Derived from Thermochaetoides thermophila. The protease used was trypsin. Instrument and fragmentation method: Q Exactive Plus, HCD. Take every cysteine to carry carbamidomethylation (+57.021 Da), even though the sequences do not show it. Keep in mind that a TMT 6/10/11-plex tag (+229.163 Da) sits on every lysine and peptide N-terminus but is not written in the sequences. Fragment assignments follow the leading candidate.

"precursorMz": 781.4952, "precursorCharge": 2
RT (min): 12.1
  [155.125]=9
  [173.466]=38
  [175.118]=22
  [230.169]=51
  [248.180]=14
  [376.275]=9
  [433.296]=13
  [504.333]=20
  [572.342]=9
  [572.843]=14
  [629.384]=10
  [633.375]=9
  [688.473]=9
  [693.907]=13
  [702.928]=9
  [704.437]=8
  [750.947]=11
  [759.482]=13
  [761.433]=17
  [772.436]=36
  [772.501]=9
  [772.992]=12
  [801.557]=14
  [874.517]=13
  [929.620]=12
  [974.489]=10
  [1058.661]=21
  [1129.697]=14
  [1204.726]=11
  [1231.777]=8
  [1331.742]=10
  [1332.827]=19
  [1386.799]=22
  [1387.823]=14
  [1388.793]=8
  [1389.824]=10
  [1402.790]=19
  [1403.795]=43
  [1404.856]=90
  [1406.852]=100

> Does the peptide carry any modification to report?
The answer is no.

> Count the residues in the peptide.
Residue count: 8.

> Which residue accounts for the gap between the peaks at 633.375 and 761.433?
A residue mass of 128.059, that of glutamine (Q), matches the observed gap of 128.058.

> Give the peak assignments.
376.275 (y1), 433.296 (y2), 504.333 (y3), 633.375 (y4), 761.433 (y5), 874.517 (y6), 1231.777 (y7), 688.473 (b2), 801.557 (b3), 929.620 (b4), 1058.661 (b5), 1129.697 (b6), 230.169 (intact tag)

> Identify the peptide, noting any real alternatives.
TKLQEAGK
Certainty: 99%
Not ruled out: n/a

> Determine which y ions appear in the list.
y1, y2, y3, y4, y5, y6 and y7.

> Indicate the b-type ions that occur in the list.
b2, b3, b4, b5 and b6.

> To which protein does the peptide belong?
Translationally-controlled tumor protein homolog (CTHT_0070020, G0SHH3, Chaetomium thermophilum), residues 97 to 104.